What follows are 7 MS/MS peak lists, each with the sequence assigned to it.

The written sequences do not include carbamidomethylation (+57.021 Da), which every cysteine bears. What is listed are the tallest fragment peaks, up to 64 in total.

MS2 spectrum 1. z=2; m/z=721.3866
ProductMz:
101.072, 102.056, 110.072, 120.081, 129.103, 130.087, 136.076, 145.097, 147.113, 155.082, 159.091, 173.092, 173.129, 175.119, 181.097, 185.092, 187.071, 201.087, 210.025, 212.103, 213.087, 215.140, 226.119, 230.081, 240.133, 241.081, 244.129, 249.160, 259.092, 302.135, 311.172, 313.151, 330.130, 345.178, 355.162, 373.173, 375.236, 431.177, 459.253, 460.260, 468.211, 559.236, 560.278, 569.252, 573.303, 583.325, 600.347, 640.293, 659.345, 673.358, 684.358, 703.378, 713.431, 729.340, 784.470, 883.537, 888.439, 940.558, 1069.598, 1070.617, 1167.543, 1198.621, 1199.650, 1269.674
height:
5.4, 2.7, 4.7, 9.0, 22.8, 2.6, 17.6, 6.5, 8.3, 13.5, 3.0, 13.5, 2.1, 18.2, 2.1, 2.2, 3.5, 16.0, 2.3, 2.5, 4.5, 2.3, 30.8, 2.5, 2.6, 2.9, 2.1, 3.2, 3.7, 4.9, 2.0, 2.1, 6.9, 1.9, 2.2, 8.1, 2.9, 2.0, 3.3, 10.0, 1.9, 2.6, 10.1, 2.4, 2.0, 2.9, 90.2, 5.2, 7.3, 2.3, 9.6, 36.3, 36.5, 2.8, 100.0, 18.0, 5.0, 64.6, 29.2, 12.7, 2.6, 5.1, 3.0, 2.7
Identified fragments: y1 at 175.12, y3 at 375.24, y5 at 600.35, y6 at 713.43, y7 at 784.47, y8 at 883.54, y9 at 940.56, y10 at 1069.60, y12 at 1269.67, b2 at 173.09, b3 at 244.13, b4 at 373.17, b6 at 559.24, b8 at 729.34, y5-NH3 at 583.33, b2-H2O at 155.08, b3-H2O at 226.12, b4-H2O at 355.16, b7-H2O at 640.29, a2 at 145.10, a4 at 345.18, int. EG at 187.07, int. AE at 201.09, int. EE-H2O at 241.08, int. EE at 259.09, int. TAE at 302.14, int. PQS at 313.15, int. AEE at 330.13, int. TAEE at 431.18, immonium Q at 101.07, immonium E at 102.06
Candidate: ATAEEGVALPQSIR
Est. probability: 99%
Theoretical neutral mass: 1440.7573 Da | Order not shown by the fragments: A1-T2, P10-Q11, S12-I13

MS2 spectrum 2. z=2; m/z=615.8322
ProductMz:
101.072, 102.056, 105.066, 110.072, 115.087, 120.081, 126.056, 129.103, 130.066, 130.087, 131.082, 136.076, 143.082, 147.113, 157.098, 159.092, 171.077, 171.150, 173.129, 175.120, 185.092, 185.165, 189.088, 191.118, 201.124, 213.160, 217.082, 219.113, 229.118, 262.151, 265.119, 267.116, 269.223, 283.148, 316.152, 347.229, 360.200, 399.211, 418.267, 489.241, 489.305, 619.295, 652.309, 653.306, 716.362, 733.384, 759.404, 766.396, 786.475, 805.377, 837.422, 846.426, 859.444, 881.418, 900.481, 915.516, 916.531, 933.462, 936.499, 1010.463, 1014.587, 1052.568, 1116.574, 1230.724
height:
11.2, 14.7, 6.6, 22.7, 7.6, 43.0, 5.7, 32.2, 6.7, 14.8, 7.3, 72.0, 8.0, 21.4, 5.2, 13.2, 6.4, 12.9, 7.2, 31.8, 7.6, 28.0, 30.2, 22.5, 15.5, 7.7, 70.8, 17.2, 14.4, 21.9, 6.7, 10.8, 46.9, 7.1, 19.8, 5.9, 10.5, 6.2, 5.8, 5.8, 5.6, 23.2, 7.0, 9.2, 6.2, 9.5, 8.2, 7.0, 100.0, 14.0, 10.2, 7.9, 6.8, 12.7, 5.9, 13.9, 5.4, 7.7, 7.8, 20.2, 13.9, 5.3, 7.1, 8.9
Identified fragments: y1 at 147.11, y3 at 347.23, y4 at 418.27, y5 at 489.31, y8 at 786.48, y9 at 915.52, y10 at 1014.59, b2 at 217.08, b3 at 316.15, y1-H2O at 129.10, y1-NH3 at 130.09, a2 at 189.09, immonium E at 102.06
Candidate: SEVEPSLAASLK
Est. probability: 99%
Theoretical neutral mass: 1229.6503 Da | Order not shown by the fragments: S1-E2, P5-L7, S10-L11

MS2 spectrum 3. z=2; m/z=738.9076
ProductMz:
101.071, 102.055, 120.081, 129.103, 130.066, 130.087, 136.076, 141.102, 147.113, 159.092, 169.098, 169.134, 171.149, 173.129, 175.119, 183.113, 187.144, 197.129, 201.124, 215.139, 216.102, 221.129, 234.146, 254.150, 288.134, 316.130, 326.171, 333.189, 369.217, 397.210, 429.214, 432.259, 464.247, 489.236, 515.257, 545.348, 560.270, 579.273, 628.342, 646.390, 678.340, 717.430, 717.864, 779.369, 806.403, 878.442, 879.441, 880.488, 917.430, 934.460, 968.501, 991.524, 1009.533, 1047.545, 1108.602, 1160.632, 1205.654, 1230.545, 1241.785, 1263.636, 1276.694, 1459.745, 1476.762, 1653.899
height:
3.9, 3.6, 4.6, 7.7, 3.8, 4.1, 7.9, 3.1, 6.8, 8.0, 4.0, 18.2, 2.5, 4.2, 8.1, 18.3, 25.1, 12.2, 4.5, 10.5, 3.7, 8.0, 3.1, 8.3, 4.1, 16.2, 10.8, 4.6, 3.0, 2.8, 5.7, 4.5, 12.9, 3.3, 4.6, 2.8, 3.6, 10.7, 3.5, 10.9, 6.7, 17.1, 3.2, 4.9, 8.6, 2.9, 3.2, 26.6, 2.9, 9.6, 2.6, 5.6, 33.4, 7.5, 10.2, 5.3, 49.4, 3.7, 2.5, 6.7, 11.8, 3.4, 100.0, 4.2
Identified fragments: y1 at 175.12, y3 at 333.19, y4 at 432.26, y5 at 545.35, y6 at 646.39, y7 at 717.43, y8 at 880.49, y9 at 1009.53, y10 at 1108.60, y11 at 1205.65, y12 at 1276.69, b2 at 201.12, b4 at 369.22, y9-H2O at 991.52, b2-H2O at 183.11, b3-H2O at 254.15, a2 at 173.13, int. PVE at 326.17, int. APVE at 397.21, int. PVEY at 489.24, int. PVEYA at 560.27, immonium E at 102.06, immonium Y at 136.08
Candidate: VTAPVEYATLVASR
Est. probability: 99%
Theoretical neutral mass: 1475.7984 Da | Order not shown by the fragments: V1-T2, A12-S13

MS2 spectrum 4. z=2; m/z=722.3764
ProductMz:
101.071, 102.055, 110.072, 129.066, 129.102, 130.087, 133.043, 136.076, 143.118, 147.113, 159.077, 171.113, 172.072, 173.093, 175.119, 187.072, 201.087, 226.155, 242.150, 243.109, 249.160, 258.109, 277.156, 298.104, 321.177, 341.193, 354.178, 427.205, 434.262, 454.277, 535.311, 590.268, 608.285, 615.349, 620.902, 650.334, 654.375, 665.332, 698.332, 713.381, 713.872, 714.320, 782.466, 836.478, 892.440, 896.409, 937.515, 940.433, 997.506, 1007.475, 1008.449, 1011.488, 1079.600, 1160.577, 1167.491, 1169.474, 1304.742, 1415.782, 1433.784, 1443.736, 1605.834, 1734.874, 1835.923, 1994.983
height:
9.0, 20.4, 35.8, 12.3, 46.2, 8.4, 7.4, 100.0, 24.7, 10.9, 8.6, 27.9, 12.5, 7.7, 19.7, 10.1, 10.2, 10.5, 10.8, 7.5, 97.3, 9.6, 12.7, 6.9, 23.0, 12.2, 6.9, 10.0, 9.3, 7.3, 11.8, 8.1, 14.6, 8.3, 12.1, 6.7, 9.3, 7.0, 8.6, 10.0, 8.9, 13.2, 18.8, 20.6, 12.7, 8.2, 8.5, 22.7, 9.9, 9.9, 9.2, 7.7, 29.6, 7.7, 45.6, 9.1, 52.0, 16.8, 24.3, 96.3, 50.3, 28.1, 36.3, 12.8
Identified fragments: y1 at 147.11, y3 at 341.19, y4 at 454.28, y7 at 836.48, b6 at 608.29, b11 at 1160.58, y1-H2O at 129.10, y1-NH3 at 130.09, b6-H2O at 590.27, precursor-NH3++ at 713.87, immonium Q at 101.07, immonium H at 110.07
Candidate: SQGPHTPWVLGHK
Est. probability: 90%
Theoretical neutral mass: 1442.7419 Da | Order not shown by the fragments: S1-T6, P7-V9

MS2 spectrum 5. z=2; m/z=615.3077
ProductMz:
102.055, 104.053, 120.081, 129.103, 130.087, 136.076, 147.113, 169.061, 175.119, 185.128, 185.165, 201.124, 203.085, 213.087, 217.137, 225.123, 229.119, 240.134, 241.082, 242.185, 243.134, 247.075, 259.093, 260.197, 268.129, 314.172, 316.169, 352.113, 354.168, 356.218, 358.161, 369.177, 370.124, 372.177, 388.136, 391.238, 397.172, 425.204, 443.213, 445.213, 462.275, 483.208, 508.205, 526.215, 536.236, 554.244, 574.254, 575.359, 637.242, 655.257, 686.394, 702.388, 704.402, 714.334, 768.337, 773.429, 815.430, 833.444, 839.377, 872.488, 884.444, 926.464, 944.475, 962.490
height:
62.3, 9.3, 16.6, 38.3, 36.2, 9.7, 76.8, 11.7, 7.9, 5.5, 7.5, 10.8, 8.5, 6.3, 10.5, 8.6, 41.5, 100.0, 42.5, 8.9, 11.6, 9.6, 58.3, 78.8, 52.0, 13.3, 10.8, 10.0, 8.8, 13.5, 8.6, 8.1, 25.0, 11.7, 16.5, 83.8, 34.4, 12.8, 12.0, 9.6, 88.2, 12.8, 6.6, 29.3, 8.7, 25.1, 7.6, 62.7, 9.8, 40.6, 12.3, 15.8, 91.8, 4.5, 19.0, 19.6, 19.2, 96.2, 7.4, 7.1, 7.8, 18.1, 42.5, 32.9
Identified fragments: y1 at 147.11, y2 at 260.20, y3 at 391.24, y4 at 462.28, y5 at 575.36, y6 at 704.40, y7 at 833.44, y8 at 962.49, b2 at 169.06, b3 at 268.13, b4 at 397.17, b5 at 526.22, b6 at 655.26, b7 at 768.34, b8 at 839.38, y1-H2O at 129.10, y1-NH3 at 130.09, y2-H2O at 242.19, y6-H2O at 686.39, y7-H2O at 815.43, y8-H2O at 944.48, b5-H2O at 508.21, b6-H2O at 637.24, a3 at 240.13, a4 at 369.18, int. LA at 185.13, int. VE-CO at 201.12, int. AM at 203.09, int. EL-H2O at 225.12, int. VE at 229.12, int. EE-H2O at 241.08, int. EL at 243.13, int. EE at 259.09, int. ELA at 314.17, int. LAM at 316.17, int. EEL-H2O at 354.17, int. VEE at 358.16, int. EEE-H2O at 370.12, int. EEL at 372.18, int. EEE at 388.14, int. EELA at 443.21, int. ELAM at 445.21, immonium E at 102.06, immonium M at 104.05
Candidate: [Gln->pyro-Glu]-QGVEEELAMLK
Est. probability: 99%
Theoretical neutral mass: 1228.6009 Da | Order not shown by the fragments: Q1-G2

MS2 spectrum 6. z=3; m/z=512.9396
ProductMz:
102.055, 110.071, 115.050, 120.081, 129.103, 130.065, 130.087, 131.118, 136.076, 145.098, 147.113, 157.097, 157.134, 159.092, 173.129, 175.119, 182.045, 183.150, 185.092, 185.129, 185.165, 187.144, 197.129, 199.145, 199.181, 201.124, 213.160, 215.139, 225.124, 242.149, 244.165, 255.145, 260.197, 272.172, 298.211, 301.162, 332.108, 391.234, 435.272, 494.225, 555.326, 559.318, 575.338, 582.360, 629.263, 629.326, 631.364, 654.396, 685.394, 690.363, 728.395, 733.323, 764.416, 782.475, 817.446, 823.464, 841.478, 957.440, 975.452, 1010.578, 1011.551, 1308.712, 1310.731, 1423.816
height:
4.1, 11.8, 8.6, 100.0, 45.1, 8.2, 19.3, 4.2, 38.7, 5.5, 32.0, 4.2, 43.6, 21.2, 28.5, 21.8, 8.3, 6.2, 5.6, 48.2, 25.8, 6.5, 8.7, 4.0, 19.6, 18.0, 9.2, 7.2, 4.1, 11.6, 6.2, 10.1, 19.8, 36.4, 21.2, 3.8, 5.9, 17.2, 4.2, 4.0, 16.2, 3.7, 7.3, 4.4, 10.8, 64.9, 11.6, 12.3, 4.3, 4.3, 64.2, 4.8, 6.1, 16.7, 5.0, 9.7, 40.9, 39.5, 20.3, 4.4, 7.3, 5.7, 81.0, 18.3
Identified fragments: y1 at 147.11, y2 at 260.20, y5 at 555.33, y6 at 654.40, y9 at 1011.55, y12 at 1308.71, b2 at 115.05, y1-H2O at 129.10, y1-NH3 at 130.09, immonium E at 102.06, immonium H at 110.07
Candidate: GGNPSLEDIVGHTLK
Est. probability: 90%
Theoretical neutral mass: 1535.7944 Da | Order not shown by the fragments: P4-L6, E7-I9, G11-T13

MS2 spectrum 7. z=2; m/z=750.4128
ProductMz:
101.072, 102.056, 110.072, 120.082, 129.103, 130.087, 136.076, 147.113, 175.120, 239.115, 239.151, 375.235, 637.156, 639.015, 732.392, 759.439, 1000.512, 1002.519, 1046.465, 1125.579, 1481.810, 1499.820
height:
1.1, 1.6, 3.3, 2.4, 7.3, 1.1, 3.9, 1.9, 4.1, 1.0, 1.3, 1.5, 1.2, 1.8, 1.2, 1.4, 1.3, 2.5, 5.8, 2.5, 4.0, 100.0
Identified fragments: y1 at 175.12, y3 at 375.24, y7 at 759.44, y9 at 1002.52, b10 at 1125.58, b2-NH3 at 239.15, precursor at 1499.82, immonium E at 102.06
Candidate: VREINEALAEISR
Est. probability: 90%
Theoretical neutral mass: 1498.8104 Da | Order not shown by the fragments: V1-I4, N5-E6, A7-E10, I11-S12

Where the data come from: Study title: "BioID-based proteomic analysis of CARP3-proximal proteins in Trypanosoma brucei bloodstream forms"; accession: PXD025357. Source organism: Trypanosoma brucei. The study asks which proteins lie close to the flagellar tip protein CARP3, which is needed for social motility and tsetse fly salivary gland colonization in Trypanosoma brucei. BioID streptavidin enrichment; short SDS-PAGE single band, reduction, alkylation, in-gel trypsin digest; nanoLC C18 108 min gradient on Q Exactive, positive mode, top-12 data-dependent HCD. The enzyme used for digestion was trypsin. Instrument | Q Exactive. The peak lists were processed by MaxQuant, which moves fragments of known charge to their 1+ m/z.